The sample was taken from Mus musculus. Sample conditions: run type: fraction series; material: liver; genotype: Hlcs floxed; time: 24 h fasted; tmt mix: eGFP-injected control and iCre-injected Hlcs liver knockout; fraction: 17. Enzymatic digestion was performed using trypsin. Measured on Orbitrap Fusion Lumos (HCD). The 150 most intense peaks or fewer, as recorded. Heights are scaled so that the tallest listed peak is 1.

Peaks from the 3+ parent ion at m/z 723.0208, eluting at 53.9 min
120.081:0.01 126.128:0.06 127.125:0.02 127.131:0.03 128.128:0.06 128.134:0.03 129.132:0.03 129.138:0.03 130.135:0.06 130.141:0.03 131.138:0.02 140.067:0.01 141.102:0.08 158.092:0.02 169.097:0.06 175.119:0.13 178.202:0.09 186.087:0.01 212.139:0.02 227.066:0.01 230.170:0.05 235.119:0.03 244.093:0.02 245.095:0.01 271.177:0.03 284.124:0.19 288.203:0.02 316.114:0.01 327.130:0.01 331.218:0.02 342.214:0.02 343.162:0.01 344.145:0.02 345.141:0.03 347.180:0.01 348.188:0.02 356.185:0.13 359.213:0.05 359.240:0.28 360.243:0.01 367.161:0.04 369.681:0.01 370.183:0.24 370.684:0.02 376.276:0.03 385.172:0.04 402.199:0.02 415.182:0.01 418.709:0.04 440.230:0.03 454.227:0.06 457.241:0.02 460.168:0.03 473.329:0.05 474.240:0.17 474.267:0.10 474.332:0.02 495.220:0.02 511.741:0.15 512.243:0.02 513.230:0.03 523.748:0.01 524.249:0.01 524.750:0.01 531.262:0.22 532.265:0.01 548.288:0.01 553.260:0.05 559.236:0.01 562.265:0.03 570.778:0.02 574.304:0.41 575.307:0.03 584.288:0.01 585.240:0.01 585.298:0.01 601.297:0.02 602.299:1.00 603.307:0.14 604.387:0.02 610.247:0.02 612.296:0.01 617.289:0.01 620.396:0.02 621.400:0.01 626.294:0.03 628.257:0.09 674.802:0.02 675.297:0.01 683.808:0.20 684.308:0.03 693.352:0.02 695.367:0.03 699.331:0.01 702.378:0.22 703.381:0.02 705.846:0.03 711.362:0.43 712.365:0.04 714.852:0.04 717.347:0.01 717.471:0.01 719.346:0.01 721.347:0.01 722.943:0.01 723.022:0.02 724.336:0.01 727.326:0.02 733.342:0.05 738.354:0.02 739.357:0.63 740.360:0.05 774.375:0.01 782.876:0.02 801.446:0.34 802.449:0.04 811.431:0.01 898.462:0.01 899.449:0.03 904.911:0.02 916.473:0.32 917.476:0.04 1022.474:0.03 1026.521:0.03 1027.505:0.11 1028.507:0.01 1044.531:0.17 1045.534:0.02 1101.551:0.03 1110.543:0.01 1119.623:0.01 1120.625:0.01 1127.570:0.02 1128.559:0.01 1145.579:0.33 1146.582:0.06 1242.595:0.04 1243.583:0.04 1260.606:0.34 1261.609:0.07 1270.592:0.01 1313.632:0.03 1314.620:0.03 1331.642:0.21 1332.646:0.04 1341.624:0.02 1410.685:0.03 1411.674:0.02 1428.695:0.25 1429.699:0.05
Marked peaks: y1 +R (175.119); y2 +L (288.203); y3 +A (359.240); y4 +D (474.267); y6 +VE (702.378); y7 +V (801.446); y8 +D (916.473); y9 +Q (1044.531); y10 +T (1145.579); y11 +D (1260.606); y12 +A (1331.642); y13 +P (1428.695); y13++ (714.852); b1 +[+229.1629]-E (359.213); b2 +D (474.240); b3 +G (531.262); b4 +A (602.299); b5 +H (739.357); b5++ (370.183); b6++ +P (418.709); b7++ +A (454.227); b8 +D (1022.474); b8++ (511.741); b9++ +T (562.265); b10++ +Q (626.294); b11++ +D (683.808); b12++ +V (733.342); b13++ +V (782.876); b15++ +ED (904.911); y1-NH3 (158.092); y2-NH3 (271.177); y3-NH3 (342.214); y4-NH3 (457.241); y5-H2O (585.298); y8-H2O (898.462); y8-NH3 (899.449); y9-H2O (1026.521); y9-NH3 (1027.505); y10-H2O (1127.570); y10-NH3 (1128.559); y11-H2O (1242.595); y11-NH3 (1243.583); y12-H2O (1313.632); y12-NH3 (1314.620); y13-H2O (1410.685); y13-H2O++ (705.846); b4-H2O (584.288); b5-H2O (721.347); b9-H2O++ (553.260); b10-H2O++ (617.289); b11-H2O++ (674.802); a1 (331.218); a4 (574.304); a5 (711.362); parent+++ (723.022); internal-PA-CO (141.102); internal-PA (169.097); internal-HP (235.119); internal-QD (244.093); internal-PAD (284.124); internal-EDA (316.114); internal-DTQ-H2O (327.130); internal-QDV (343.162); internal-VED (344.145); internal-DTQ (345.141); internal-PADT (385.172); internal-VEDA (415.182); internal-DTQD (460.168); internal-PADTQ (513.230); internal-PADTQD (628.257); whole tag (230.170); tag reporter (126.128); tag reporter (127.125); tag reporter (127.131); tag reporter (128.128); tag reporter (128.134); tag reporter (129.132); tag reporter (129.138); tag reporter (130.135); tag reporter (130.141); tag reporter (131.138); y3 iso1 (360.243); b5++ iso1 (370.684); b8++ iso1 (512.243); b3 iso1 (532.265); a4 iso1 (575.307); b4 iso1 (603.307); b11++ iso1 (684.308); y6 iso1 (703.381); a5 iso1 (712.365); b5 iso1 (740.360); y7 iso1 (802.449); y8 iso1 (917.476); y9-NH3 iso1 (1028.507); y9 iso1 (1045.534); y10 iso1 (1146.582); y11 iso1 (1261.609); y12 iso1 (1332.646); y13 iso1 (1429.699)
Interpretation: [+229.1629]-EDGAHPADTQDVVEDALR 99%
Elemental formula: C87[13C]4H144N25[15N]O35
Calculated monoisotopic mass: 2166.0392 Da
Precursor error: +0.6 ppm
Backbone bonds with an ion: 17 of 17
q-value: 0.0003
Protein match: Thioredoxin-related transmembrane protein 4 (Tmx4, Q8C0L0)
Residues: 307-324
Taxon: Mus musculus
Order not fixed by the main ion series: none